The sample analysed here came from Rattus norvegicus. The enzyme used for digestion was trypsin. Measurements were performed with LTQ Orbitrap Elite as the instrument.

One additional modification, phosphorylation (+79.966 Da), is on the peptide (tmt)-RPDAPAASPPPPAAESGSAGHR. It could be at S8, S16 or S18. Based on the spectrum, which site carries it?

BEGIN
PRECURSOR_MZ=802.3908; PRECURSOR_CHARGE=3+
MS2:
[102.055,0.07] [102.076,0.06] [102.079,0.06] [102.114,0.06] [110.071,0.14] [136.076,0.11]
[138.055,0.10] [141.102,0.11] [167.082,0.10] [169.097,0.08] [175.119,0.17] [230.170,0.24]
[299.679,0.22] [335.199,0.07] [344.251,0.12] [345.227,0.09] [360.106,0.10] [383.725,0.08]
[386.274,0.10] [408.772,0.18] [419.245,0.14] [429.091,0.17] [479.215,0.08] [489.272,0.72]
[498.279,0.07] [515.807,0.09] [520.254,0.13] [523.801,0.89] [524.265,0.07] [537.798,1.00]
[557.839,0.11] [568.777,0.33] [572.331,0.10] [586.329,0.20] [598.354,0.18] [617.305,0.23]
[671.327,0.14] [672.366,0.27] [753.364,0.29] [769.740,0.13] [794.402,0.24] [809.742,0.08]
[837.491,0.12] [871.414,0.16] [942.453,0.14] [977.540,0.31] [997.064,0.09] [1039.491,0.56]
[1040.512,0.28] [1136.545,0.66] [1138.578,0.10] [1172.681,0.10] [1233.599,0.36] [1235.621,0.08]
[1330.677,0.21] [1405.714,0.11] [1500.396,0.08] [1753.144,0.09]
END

The position is S8, as in (tmt)-RPDAPAAS(ph)PPPPAAESGSAGHR. It is S8, and not S16, that fits y11 at 1039.491, y12 at 1136.545 and y13 at 1233.599. Localization to S8 is in line with y11 at 1039.491, y12 at 1136.545 and y13 at 1233.599; localization to S18 is not.

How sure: very strong
Peak annotations:
ion	m/z
E immonium	102.055
H immonium	110.071
AP-CO internal	141.102
AP internal	169.097
y1	175.119
whole tag	230.170
b3++	299.679
b4++	335.199
b5++	383.725
b1	386.274
b6++	419.245
b8-H3PO4++	489.272
y11++	520.254
b9-H3PO4++	537.798
y12++	568.777
b10-H3PO4++	586.329
b3	598.354
y13++	617.305
y7	671.327
prec-H3PO4+++	769.740
b14-H2O++	794.402
b6	837.491
y9	871.414
y10	942.453
b8-H3PO4	977.540
y11	1039.491
y12	1136.545
y13	1233.599